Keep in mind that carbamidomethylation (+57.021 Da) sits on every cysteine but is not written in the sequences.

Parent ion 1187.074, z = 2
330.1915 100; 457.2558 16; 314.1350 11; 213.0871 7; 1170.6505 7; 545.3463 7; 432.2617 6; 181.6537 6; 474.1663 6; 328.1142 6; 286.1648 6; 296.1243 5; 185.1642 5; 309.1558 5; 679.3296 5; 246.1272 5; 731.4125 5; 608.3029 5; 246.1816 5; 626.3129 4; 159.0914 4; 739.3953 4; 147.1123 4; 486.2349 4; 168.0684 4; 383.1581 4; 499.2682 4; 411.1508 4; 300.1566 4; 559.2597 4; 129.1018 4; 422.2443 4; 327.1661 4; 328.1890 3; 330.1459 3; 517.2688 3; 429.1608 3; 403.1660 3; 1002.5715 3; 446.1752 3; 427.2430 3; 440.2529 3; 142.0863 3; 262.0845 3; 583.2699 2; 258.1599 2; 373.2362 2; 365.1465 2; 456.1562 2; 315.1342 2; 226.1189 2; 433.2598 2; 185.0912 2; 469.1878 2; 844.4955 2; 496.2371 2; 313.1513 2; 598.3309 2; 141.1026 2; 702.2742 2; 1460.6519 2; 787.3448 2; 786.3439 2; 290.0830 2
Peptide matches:
1. IVDPDTCIECPAGTIGEIWVK 90%
Modifications: only the fixed ones
Formula: C104H165N25O34S2
Calculated monoisotopic mass: 2372.1392 Da
Cleavages seen: 9 of 20
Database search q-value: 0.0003
Protein: Putative fatty-acid--CoA ligase FadD21 (fadD21, P9WQ49)
Protein positions: 385-405
Taxon: Mycobacterium tuberculosis
Neutral mass: 2372.133 Da
Residues whose order the peaks leave open: I1-D3, P4-C10, P11-A12, G13-T14, G16-E17
Peak labels:
129.10	y1-H2O
147.11	y1
159.09	Imm-W
185.16	a2
246.18	y2
328.19	b3
432.26	y3
545.35	y4
731.41	y6
844.50	y7
1002.57	y9
1170.65	y11

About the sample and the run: This one is from Mycobacterium tuberculosis H37Rv. The enzyme used for digestion was trypsin. Instrument for these spectra: Orbitrap Eclipse.